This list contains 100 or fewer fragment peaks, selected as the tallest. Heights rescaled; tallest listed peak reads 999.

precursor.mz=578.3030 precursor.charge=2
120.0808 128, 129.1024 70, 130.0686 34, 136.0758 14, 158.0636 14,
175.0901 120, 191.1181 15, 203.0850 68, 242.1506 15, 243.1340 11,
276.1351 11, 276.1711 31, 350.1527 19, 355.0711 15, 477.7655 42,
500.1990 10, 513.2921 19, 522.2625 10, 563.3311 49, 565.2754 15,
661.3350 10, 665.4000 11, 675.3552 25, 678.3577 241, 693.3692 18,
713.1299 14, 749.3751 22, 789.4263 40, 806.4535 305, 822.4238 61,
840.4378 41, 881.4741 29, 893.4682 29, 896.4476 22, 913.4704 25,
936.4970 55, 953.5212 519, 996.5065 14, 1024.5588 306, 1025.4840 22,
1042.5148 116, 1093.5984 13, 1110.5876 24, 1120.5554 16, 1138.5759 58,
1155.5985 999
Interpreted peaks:
mz,ion
563.33,y4
678.36,y5 +D
806.45,y6 +K
953.52,y7 +F
1024.56,y8 +A
203.09,b2 +MA
350.15,b3 +F
749.38,b6 +KDR
896.45,b7 +F
242.15,y2-H2O
243.13,y2-NH3
661.34,y5-NH3
789.43,y6-NH3
936.50,y7-NH3
175.09,a2
1155.60,prec
276.14,internal FQ
276.17,internal FK
120.08,F immonium
Proposed peptide: MAFKDRFQL
P(correct): 0.99
Competing matches: none
Mass error: +0.7 ppm | Share of listed intensity explained: 79% | Bond coverage: 7 of 8 | Precursor neutral mass: 1154.591 Da | Residues the ladder does not order: Q8-L9

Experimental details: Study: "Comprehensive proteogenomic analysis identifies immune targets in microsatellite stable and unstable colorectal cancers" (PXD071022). The sample material stems from Homo sapiens. Sample details: material: primary tumor tissue (rectum); clinical group: rectum adenocarcinoma; extract: HLA class I peptides (W6/32 immunoprecipitation). No protease was used to prepare these peptides. Acquisition instrument: Orbitrap Ascend.